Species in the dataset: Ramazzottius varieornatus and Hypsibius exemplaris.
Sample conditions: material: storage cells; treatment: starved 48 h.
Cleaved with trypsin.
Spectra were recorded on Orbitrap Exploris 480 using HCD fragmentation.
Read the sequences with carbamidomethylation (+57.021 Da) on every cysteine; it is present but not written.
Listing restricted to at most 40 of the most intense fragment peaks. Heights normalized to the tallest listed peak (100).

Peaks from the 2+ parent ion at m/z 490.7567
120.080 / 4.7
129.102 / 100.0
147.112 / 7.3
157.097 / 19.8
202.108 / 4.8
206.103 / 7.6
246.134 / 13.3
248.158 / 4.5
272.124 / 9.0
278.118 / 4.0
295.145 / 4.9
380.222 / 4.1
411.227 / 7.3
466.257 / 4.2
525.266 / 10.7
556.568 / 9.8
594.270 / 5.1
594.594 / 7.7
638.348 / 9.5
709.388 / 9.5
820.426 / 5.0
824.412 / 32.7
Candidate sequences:
- GVDALNYTK | 99%
Precursor error: +1.4 ppm
Cleavages seen: 7 of 8
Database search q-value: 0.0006
Protein match: Protein hu-li tai shao (BV898_00087, A0A1W0XET6)
Organism: Hypsibius exemplaris
Measured neutral mass: 979.499 Da
Order taken from the database: G1-V2
Annotated peaks:
147.112 → y1
248.158 → y2
411.227 → y3
525.266 → y4
638.348 → y5
709.388 → y6
824.412 → y7
157.097 → b2
272.124 → b3
129.102 → a2